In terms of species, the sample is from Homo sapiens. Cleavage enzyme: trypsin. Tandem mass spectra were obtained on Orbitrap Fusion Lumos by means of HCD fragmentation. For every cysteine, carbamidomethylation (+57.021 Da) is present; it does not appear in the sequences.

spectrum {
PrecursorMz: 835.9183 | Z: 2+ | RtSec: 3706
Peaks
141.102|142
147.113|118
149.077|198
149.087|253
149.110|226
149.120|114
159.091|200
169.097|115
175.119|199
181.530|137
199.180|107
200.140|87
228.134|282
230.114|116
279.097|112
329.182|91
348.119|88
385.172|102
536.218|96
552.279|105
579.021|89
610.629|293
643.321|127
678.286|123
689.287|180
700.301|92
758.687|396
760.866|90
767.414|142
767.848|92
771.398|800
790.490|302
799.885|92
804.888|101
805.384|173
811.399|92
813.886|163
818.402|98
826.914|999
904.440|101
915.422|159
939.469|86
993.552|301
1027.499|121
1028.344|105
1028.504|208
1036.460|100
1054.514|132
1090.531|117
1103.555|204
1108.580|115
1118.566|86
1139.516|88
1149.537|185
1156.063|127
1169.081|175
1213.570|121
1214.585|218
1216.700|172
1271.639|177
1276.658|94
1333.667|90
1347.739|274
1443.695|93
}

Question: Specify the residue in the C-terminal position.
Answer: Arginine [R].

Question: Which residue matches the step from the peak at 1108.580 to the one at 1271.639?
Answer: The gap comes to 163.059. The residue that fits is tyrosine (Y), residue mass 163.063.

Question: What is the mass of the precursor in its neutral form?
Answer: Evaluating 2 × (m/z − 1.00728) gives 1669.822 Da.

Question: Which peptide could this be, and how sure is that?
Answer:
* ENRYDCVVLFLSR, confident

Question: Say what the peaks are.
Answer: {"y1 +R": 175.119, "y8": 993.552, "y9 +D": 1108.580, "y10 +Y": 1271.639, "y12 2+ +NR": 771.398, "b5": 678.286, "b8 +CVV": 1036.460, "b9 +L": 1149.537, "precursor-H2O 2+": 826.914}

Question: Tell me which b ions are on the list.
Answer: b5, b8 and b9.